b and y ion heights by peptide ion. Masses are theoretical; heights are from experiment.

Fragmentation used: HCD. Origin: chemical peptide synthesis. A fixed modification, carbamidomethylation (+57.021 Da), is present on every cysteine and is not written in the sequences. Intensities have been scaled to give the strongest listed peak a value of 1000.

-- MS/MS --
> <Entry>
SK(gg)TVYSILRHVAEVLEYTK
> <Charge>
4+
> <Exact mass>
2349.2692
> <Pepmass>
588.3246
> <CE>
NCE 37
    147.11|550 = y1
    248.16|790 = y2
    327.18|60 = y5^2
    330.18|340 = b2
    411.22|960 = y3
    431.22|400 = b3
    433.91|60 = b10^3
    490.61|70 = b12^3
    524.30|80 = y13^3
    530.29|210 = b4
    533.63|120 = b13^3
    540.27|710 = y4
    553.31|120 = y14^3
    581.83|150 = b9^2
    650.36|560 = b10^2
    653.35|1000 = y5
    672.87|120 = y11^2
    693.36|70 = b5
    699.90|160 = b11^2
    729.41|360 = y12^2
    735.41|200 = b12^2
    752.42|500 = y6
    780.39|60 = b6
    785.95|320 = y13^2
    799.94|310 = b13^2
    829.47|580 = y14^2
    849.47|150 = b14^2
    881.46|400 = y7
    893.47|80 = b7
    911.00|680 = y15^2
    952.50|420 = y8
    960.53|60 = y16^2
    970.53|180 = b16^2
    1011.06|90 = y17^2
    1051.57|70 = y9
    1162.66|110 = b9

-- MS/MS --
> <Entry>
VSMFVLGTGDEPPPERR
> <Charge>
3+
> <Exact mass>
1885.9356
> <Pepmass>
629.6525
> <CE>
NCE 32
    175.12|130 = y1
    187.11|160 = b2
    318.15|70 = b3
    327.69|20 = y5^2
    331.22|120 = y2
    376.21|460 = y6^2
    440.74|280 = y7^2
    465.22|140 = b4
    526.76|60 = y9^2
    557.32|20 = y4
    577.28|120 = y10^2
    605.79|770 = y11^2
    654.37|20 = y5
    662.34|1000 = y12^2
    711.87|790 = y13^2
    734.39|110 = b7
    751.42|260 = y6
    785.40|840 = y14^2
    850.92|520 = y15^2
    880.46|70 = y7
    894.44|590 = y16^2

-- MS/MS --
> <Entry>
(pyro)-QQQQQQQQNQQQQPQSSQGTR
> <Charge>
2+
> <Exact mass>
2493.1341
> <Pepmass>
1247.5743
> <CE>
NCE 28
    240.10|50 = b2
    333.19|140 = y3
    368.16|90 = b3
    461.25|90 = y4
    496.22|140 = b4
    548.28|120 = y5
    624.27|130 = b5
    635.31|170 = y6
    752.33|100 = b6
    860.42|1000 = y8
    880.39|90 = b7
    988.48|280 = y9
    1008.45|90 = b8
    1116.54|140 = y10
    1122.49|50 = b9
    1244.60|120 = y11
    1250.55|90 = b10
    1372.66|70 = y12
    1378.61|80 = b11
    1486.70|80 = y13
    1614.76|80 = y14
    1742.82|80 = y15